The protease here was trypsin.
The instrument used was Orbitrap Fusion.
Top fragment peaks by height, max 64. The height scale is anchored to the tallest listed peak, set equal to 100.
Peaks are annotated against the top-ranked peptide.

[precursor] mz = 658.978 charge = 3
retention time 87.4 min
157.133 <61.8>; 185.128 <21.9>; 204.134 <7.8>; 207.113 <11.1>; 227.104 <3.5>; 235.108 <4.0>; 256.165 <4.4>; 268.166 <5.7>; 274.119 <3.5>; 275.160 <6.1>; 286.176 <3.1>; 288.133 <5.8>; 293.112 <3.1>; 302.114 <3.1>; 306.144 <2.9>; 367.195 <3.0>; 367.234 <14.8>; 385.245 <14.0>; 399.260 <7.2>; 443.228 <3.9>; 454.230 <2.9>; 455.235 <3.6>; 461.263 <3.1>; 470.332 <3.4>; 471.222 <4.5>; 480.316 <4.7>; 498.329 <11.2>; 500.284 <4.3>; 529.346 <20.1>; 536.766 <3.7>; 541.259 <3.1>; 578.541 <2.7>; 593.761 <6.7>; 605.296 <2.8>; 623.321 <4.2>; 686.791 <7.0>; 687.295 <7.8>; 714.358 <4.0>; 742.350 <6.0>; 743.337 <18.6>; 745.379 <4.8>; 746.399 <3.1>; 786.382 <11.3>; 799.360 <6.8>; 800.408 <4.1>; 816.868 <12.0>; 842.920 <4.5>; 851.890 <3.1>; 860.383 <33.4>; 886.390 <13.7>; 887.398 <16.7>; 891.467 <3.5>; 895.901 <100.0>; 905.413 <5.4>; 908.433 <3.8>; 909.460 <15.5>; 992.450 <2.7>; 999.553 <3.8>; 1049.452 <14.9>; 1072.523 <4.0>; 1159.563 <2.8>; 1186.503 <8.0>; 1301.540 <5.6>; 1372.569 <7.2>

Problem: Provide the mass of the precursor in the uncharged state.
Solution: In daltons, 1973.912, from (m/z − 1.00728) × 3.

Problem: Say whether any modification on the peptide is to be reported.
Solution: None.

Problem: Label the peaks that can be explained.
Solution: 204.134 = y2 +GK, 367.195 = y3 +Y, 454.230 = y4 +S, 541.259 = y5 +S, 799.360 = y8 +GSN, 886.390 = y9 +S, 1049.452 = y10 +Y, 1186.503 = y11 +H, 593.761 = y11(2+), 1301.540 = y12 +D, 1372.569 = y13 +A, 686.791 = y13(2+), 743.337 = y14(2+) +L, 816.868 = y15(2+) +F, 860.383 = y16(2+) +S, 895.901 = y17(2+) +A, 185.128 = b2 +AI, 256.165 = b3 +A, 157.133 = a2, 207.113 = internal SF-28, 235.108 = internal SF, 288.133 = internal ASF-18, 306.144 = internal ASF, 687.295 = y13(2+) 13C

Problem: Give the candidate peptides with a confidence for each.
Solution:
1. AIASFLADHYSGSNSSYGK (confidence 0.99)